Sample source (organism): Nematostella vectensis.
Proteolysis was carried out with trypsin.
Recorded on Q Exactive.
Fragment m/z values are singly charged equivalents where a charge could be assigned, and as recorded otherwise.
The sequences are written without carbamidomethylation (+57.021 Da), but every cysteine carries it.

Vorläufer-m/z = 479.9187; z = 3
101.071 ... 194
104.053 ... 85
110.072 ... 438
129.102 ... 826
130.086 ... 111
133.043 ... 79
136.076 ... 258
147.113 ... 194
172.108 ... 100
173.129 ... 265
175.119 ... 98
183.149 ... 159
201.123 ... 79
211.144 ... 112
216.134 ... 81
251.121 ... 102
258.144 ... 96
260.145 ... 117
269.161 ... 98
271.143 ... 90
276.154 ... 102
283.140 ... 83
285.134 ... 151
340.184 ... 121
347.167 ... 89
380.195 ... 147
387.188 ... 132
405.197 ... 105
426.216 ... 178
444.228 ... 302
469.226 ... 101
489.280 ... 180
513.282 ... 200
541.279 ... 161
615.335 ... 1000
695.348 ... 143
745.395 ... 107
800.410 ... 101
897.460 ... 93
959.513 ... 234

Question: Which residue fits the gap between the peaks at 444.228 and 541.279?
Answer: The gap comes to 97.051. The residue that fits is proline (P), residue mass 97.053.

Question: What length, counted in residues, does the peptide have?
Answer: The peptide is 13 residues long.

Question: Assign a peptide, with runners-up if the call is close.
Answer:
  KMPSPPGQPLEEK	99%

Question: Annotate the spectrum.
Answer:
101.071 immonium Q
104.053 immonium M
129.102 y1-H2O
130.086 y1-NH3
147.113 y1
183.149 int(PL-CO)
211.144 int(PL)
258.144 y2-H2O
260.145 b2
271.143 b5^2
276.154 y2
283.140 int(PGQ)
340.184 int(PLE)
380.195 int(PPGQ)
387.188 y3-H2O
405.197 y3
426.216 b4-H2O
444.228 b4
469.226 int(PLEE)
513.282 a5
541.279 b5
615.335 y5
695.348 b7
800.410 y7
897.460 y8